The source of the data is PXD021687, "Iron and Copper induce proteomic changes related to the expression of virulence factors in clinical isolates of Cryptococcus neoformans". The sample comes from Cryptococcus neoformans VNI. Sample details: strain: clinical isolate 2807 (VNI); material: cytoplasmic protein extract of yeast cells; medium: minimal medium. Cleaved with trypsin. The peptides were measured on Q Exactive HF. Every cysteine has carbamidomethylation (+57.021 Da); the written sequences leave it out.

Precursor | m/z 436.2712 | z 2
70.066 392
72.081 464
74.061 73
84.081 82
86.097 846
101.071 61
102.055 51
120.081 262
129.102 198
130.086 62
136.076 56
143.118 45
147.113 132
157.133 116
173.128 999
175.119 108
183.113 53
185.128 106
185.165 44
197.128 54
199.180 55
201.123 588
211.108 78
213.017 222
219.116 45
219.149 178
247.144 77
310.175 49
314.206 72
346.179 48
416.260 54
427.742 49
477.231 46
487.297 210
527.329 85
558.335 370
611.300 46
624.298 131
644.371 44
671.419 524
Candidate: TVIAALQR - firm, 99%
Chemical formula: C38H70N12O11; Calculated mass: 870.5287 Da; Precursor error: -1.0 ppm; Explained intensity: 65%; Backbone bonds with an ion: 5 of 7; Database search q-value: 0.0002; Protein: Plasma membrane ATPase (CNAG_06400, J9VWK6); Protein positions: 914-921; Organism: Cryptococcus neoformans; Measured neutral mass: 870.528 Da; Order not shown by the fragments: T1-V2, L6-Q7
Fragment ions:
175.119 → y1
416.260 → y3
487.297 → y4
558.335 → y5
671.419 → y6
201.123 → b2
314.206 → b3
183.113 → b2-H2O
74.061 → a1
173.128 → a2
157.133 → internal IA-CO
185.128 → internal IA
72.081 → Imm-V
86.097 → Imm-L/I
101.071 → Imm-Q